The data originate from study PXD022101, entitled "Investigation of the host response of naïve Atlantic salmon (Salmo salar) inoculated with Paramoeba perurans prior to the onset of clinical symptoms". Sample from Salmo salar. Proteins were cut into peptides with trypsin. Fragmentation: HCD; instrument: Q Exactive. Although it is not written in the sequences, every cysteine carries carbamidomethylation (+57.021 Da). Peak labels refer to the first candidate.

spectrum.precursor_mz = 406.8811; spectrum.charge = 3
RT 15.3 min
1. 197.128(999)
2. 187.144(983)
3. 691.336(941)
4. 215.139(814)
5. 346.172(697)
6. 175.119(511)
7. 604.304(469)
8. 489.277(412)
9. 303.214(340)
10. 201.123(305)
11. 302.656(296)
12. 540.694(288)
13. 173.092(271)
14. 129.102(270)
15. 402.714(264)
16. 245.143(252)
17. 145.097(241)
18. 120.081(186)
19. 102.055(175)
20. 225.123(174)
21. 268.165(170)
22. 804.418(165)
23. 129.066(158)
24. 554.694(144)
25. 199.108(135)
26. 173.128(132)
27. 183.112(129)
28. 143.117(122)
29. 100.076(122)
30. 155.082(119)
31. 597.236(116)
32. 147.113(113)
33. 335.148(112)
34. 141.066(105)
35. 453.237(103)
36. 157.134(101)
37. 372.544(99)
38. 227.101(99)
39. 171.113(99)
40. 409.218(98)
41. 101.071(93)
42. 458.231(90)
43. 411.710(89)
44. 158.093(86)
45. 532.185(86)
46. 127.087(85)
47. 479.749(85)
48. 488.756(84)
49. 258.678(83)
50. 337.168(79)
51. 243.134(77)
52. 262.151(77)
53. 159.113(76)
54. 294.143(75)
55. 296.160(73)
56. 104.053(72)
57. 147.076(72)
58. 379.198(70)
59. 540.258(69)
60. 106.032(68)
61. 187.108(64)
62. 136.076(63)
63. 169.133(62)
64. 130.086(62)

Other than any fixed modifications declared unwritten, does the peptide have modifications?
Yes - deamidation on N7.

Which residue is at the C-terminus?
Arginine, R.

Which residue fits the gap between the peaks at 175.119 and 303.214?
Measured gap 128.095 versus residue mass 128.095: a match to lysine (K).

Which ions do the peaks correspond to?
y_1 +R (175.119), y_2 +K (303.214), y_4 +GE (489.277), y_4²⁺ (245.143), y_5 +N[Deamidated] (604.304), y_5²⁺ (302.656), y_6 +S (691.336), y_6²⁺ (346.172), y_7 +L (804.418), y_7²⁺ (402.714), y_8²⁺ +T (453.237), y_9²⁺ +A (488.756), b_2 +EL (243.134), y_1-NH3 (158.093), y_5-NH3²⁺ (294.143), y_6-H2O²⁺ (337.168), y_9-H2O²⁺ (479.749), b_2-H2O (225.123), b_3-H2O (296.160), a_1 (102.055), a_2 (215.139), int(AT-CO) (145.097), int(AT-H2O) (155.082), int(AT) (173.092), int(LS-CO) (173.128), int(LS-H2O) (183.112), int(LS) (201.123)

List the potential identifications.
ELATLSN[Deamidated]GEKR
Reliability: very strong

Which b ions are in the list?
b2.